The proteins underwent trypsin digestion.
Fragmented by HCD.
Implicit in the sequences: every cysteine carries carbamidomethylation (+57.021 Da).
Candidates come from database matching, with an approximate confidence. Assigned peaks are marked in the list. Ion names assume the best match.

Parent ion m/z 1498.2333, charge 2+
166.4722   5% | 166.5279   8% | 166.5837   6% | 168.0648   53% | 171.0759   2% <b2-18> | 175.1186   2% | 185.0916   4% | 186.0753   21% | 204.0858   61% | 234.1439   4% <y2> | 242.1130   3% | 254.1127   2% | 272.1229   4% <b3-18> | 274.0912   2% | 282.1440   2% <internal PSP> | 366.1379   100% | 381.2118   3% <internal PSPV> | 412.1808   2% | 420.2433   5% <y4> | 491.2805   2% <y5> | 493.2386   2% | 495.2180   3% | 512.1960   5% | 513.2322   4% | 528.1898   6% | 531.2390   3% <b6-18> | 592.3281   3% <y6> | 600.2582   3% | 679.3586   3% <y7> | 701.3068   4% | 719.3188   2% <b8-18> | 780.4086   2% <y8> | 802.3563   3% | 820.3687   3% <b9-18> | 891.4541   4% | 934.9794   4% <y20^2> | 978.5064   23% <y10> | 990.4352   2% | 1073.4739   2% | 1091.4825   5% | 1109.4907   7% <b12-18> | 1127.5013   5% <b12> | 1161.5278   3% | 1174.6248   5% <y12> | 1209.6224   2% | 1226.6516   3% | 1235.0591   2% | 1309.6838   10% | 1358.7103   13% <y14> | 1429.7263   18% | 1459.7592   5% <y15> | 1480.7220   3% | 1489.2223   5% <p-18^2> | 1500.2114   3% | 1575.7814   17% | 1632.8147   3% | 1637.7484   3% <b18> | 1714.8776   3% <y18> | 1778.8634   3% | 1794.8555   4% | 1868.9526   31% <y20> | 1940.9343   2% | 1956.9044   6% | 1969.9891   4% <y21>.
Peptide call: TSTTSASTTSTTPGPGTTPSPVPTTSTASVSK
Match probability: 90%
Modified residues: none | Formula: C123H207N33O53 | Precursor error: +0.1 ppm